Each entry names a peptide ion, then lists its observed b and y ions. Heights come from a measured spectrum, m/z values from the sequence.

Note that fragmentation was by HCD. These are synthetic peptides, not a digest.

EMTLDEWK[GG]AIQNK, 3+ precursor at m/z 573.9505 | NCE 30
147.113(8) <y1>
261.090(7) <b2>
261.156(27) <y2>
362.138(2) <b3>
389.214(25) <y3>
408.240(26) <y6(2+)>
501.280(20) <y7(2+)>
502.298(30) <y4>
565.801(3) <y8(2+)>
573.336(100) <y5>
623.315(26) <y9(2+)>
679.857(13) <y10(2+)>
730.381(18) <y11(2+)>
787.369(2) <b12(2+)>
795.901(2) <y12(2+)>
815.473(20) <y6>
1001.553(8) <y7>
1130.595(3) <y8>
1245.622(6) <y9>

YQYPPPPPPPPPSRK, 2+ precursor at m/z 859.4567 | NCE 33
147.113(4) <y1>
292.129(41) <b2>
389.732(26) <y7(2+)>
438.259(43) <y8(2+)>
455.193(5) <b3>
486.785(62) <y9(2+)>
535.311(100) <y10(2+)>
552.245(3) <b4>
583.838(58) <y11(2+)>
584.352(24) <y5>
632.364(70) <y12(2+)>
649.298(4) <b5>
681.404(14) <y6>
713.896(4) <y13(2+)>
778.457(12) <y7>
875.510(31) <y8>
972.562(37) <y9>
1069.615(42) <y10>
1166.668(51) <y11>
1263.721(30) <y12>
1426.784(5) <y13>

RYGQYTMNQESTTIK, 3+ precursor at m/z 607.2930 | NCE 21
147.113(19) <y1>
260.197(9) <y2>
334.661(7) <b5(2+)>
361.245(11) <y3>
377.193(5) <b3>
385.185(70) <b6(2+)>
403.716(14) <y7(2+)>
450.705(12) <b7(2+)>
460.738(40) <y8(2+)>
462.292(12) <y4>
505.252(51) <b4>
507.727(21) <b8(2+)>
526.258(25) <y9(2+)>
549.324(60) <y5>
571.756(42) <b9(2+)>
576.782(12) <y10(2+)>
636.277(18) <b10(2+)>
668.315(60) <b5>
678.367(84) <y6>
679.793(2) <b11(2+)>
769.363(98) <b6>
806.425(46) <y7>
900.403(54) <b7>
920.468(100) <y8>
1014.446(12) <b8>
1051.509(33) <y9>
1152.557(4) <y10>

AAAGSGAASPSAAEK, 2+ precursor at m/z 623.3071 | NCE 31
143.081(60) <b2>
147.113(23) <y1>
214.119(21) <b3>
271.140(19) <b4>
276.155(7) <y2>
347.193(11) <y3>
358.172(9) <b5>
415.194(7) <b6>
418.230(11) <y4>
486.231(11) <b7>
505.262(6) <y5>
557.268(6) <b8>
602.314(87) <y6>
689.346(72) <y7>
760.384(100) <y8>
831.421(42) <y9>
888.442(78) <y10>
975.474(39) <y11>
1032.496(53) <y12>
1103.533(20) <y13>

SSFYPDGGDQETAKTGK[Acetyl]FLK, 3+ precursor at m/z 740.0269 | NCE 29
147.113(3) <y1>
175.071(3) <b2>
260.197(3) <y2>
322.140(16) <b3>
407.265(2) <y3>
634.392(2) <y5>
646.864(3) <y11(2+)>
704.378(2) <y12(2+)>
732.888(2) <y13(2+)>
735.440(6) <y6>
761.399(19) <y14(2+)>
818.912(12) <y15(2+)>
863.535(3) <y7>
867.439(100) <y16(2+)>
934.572(4) <y8>
948.971(10) <y17(2+)>
1035.620(5) <y9>
1164.662(3) <y10>
1292.721(3) <y11>

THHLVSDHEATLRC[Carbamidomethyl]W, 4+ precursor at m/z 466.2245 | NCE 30
188.590(7) <b3(2+)>
205.097(12) <y1>
239.114(63) <b2>
245.132(8) <b4(2+)>
294.666(11) <b5(2+)>
309.819(28) <b8(3+)>
317.660(3) <y4(2+)>
338.182(1) <b6(2+)>
352.833(65) <b9(3+)>
365.128(16) <y2>
368.184(5) <y5(2+)>
376.173(100) <b3>
376.512(24) <b10(3+)>
395.696(17) <b7(2+)>
403.703(1) <y6(2+)>
410.195(7) <b11(3+)>
464.225(55) <b8(2+)>
489.257(39) <b4>
496.242(4) <y12(3+)>
499.923(5) <b13(3+)>
521.229(49) <y3>
528.747(20) <b9(2+)>
536.753(31) <y8(2+)>
541.928(7) <y13(3+)>
553.267(7) <b14(3+)>
564.265(14) <b10(2+)>
587.614(16) <y14(3+)>
594.267(11) <y9(2+)>
614.789(8) <b11(2+)>
634.313(50) <y4>
637.783(70) <y10(2+)>
671.331(2) <b12(2+)>
687.317(29) <y11(2+)>
735.361(86) <y5>
743.859(6) <y12(2+)>
790.384(24) <b7>
806.398(72) <y6>
812.388(2) <y13(2+)>
935.440(26) <y7>

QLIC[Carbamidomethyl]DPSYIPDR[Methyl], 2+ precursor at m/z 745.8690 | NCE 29
189.135(23) <y1>
242.150(33) <b2>
304.162(10) <y2>
355.234(21) <b3>
401.214(34) <y3>
431.227(10) <y7(2+)>
514.298(13) <y4>
630.292(4) <b5>
677.362(5) <y5>
764.394(4) <y6>
861.446(100) <y7>
976.473(26) <y8>
1136.504(41) <y9>
1249.588(24) <y10>

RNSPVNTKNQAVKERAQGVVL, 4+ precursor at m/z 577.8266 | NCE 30
132.102(18) <y1>
228.122(1) <b4(2+)>
231.170(12) <y2>
358.183(3) <b3>
506.270(2) <b9(2+)>
554.305(3) <b5>
570.299(3) <b10(2+)>
605.818(4) <b11(2+)>
641.349(4) <b17(3+)>
655.352(3) <b12(2+)>
660.356(23) <b18(3+)>
668.347(3) <b6>
693.379(100) <b19(3+)>
706.404(2) <y13(2+)>
726.401(41) <b20(3+)>
769.395(4) <b7>
877.997(2) <y16(2+)>
897.490(2) <b8>
1039.564(3) <b19(2+)>

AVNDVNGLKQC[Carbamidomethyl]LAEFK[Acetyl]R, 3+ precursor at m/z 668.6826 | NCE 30
171.113(42) <b2>
175.119(16) <y1>
285.156(17) <b3>
345.224(3) <y2>
400.183(28) <b4>
492.293(22) <y3>
499.251(3) <b5>
520.280(2) <b10(2+)>
547.277(2) <y8(2+)>
611.324(24) <y9(2+)>
613.294(5) <b6>
621.336(31) <y4>
667.866(8) <y10(2+)>
692.373(55) <y5>
696.377(21) <y11(2+)>
753.398(76) <y12(2+)>
802.932(33) <y13(2+)>
805.457(22) <y6>
860.446(31) <y14(2+)>
917.467(100) <y15(2+)>
965.487(25) <y7>
1093.546(21) <y8>
1221.641(10) <y9>

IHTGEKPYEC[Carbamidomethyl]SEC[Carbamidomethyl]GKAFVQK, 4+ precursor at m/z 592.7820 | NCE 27
147.113(10) <y1>
251.150(45) <b2>
261.158(2) <y4(2+)>
275.171(2) <y2>
352.198(7) <b3>
389.235(2) <y7(2+)>
469.250(5) <y8(2+)>
521.308(3) <y4>
538.262(2) <b5>
568.257(9) <y14(3+)>
577.287(4) <y10(2+)>
610.955(3) <y15(3+)>
653.969(2) <y16(3+)>
657.302(8) <y11(2+)>
672.977(12) <y17(3+)>
698.652(4) <b18(3+)>
706.659(100) <y18(3+)>
716.314(4) <b12(2+)>
721.824(7) <y12(2+)>
741.338(2) <b19(3+)>
752.346(8) <y19(3+)>
777.462(2) <y7>
803.355(3) <y13(2+)>
851.882(18) <y14(2+)>
915.929(2) <y15(2+)>

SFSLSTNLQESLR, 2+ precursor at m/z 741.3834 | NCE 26
175.119(9) <y1>
235.108(28) <b2>
288.203(4) <y2>
322.140(38) <b3>
375.235(16) <y3>
435.224(6) <b4>
480.759(3) <y8(2+)>
504.278(18) <y4>
522.256(5) <b5>
524.275(5) <y9(2+)>
580.817(7) <y10(2+)>
623.304(1) <b6>
624.333(13) <y11(2+)>
632.336(31) <y5>
737.346(1) <b7>
745.420(20) <y6>
850.430(5) <b8>
859.463(31) <y7>
960.511(44) <y8>
978.489(1) <b9>
1047.543(100) <y9>
1160.627(17) <y10>
1247.659(35) <y11>